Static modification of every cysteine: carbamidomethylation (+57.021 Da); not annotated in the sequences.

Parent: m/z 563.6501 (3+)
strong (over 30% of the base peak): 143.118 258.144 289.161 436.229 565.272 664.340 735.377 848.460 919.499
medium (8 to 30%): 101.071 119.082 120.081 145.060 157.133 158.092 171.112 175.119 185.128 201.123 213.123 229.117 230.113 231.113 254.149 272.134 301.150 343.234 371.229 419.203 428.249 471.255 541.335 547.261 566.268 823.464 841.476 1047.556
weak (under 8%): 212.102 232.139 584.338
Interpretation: SGLIGLTQALAVEFGGR (99%)
Elemental formula: C75H125N21O23
Monoisotopic mass: 1687.9257 Da
Precursor error: +1.6 ppm
Share of listed intensity explained: 92%
Observed mass: 1687.928 Da
Identified fragments: Q immonium at 101.071, F immonium at 120.081, GL-CO internal at 143.118, b(2) at 145.060, AL-CO internal at 157.133, y(1)-NH3 at 158.092, GL internal at 171.112, y(1) at 175.119, AL internal at 185.128, VE-CO internal at 201.123, TQ-H2O internal at 212.102, VE internal at 229.117, TQ internal at 230.113, y(2) at 232.139, b(3) at 258.144, y(3)-NH3 at 272.134, y(3) at 289.161, TQA internal at 301.150, a(4) at 343.234, b(4) at 371.229, y(4)-NH3 at 419.203, b(5) at 428.249, y(4) at 436.229, b(6) at 541.335, y(5)-H2O at 547.261, y(5) at 565.272, y(6) at 664.340, y(7) at 735.377, b(9)-H2O at 823.464, b(9) at 841.476, y(8) at 848.460, y(9) at 919.499, y(10) at 1047.556

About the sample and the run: Proteins were subjected to digestion with trypsin. The spectra come from Q Exactive HF, and fragmentation was by HCD.